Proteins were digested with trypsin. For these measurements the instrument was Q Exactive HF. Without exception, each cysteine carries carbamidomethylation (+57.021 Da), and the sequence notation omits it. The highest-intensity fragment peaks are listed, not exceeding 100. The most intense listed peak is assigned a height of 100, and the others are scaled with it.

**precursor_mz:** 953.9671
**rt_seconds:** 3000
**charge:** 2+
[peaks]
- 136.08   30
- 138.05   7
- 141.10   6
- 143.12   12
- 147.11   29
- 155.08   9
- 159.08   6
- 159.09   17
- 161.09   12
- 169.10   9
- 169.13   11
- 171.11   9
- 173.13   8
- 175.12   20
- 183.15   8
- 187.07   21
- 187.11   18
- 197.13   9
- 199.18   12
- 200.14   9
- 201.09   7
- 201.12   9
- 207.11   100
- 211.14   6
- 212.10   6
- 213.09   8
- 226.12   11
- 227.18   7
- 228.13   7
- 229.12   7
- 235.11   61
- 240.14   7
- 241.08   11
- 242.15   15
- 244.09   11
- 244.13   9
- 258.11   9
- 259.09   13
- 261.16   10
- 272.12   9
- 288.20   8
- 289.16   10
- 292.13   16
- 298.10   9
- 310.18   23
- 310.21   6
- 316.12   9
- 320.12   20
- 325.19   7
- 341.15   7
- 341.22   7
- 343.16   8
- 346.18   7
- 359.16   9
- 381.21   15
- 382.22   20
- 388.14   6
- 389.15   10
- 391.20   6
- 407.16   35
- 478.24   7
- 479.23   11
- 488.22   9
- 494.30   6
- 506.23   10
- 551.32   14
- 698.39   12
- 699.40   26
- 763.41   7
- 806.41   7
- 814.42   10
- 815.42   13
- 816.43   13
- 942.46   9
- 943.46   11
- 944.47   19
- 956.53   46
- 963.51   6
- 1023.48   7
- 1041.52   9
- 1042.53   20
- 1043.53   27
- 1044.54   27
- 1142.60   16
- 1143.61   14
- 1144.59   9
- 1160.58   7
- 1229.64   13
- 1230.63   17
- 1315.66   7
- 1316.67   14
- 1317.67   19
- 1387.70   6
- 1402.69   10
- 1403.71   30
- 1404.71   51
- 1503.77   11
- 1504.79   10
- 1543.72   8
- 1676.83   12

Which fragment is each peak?
147.11 (y1 +K) | 310.18 (y2 +Y) | 381.21 (y3 +A) | 494.30 (y4 +L) | 551.32 (y5 +G) | 698.39 (y6 +F) | 942.46 (y8 +ED) | 1041.52 (y9 +V) | 235.11 (b2 +SF) | 292.13 (b3 +G) | 407.16 (b4 +D) | 506.23 (b5 +V) | 389.15 (b4-H2O) | 488.22 (b5-H2O) | 207.11 (a2) | 242.15 (internal-GLA) | 272.12 (internal-GDV) | 320.12 (internal-FGD) | 359.16 (internal-GDVS) | 136.08 (Imm-Y) | 943.46 (y8 M+1)

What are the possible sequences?
* SFGDVSSSVVEDFGLAYK: 99%

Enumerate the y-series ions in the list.
y1, y2, y3, y4, y5, y6, y8 and y9.

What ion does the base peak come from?
m/z 207.11 corresponds to a2, i.e. the first 2 residues (SF), charge 1+, minus CO.

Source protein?
Vitellogenin A (VgA, A0A1L5LBJ0, Locusta migratoria), residues 271 to 288.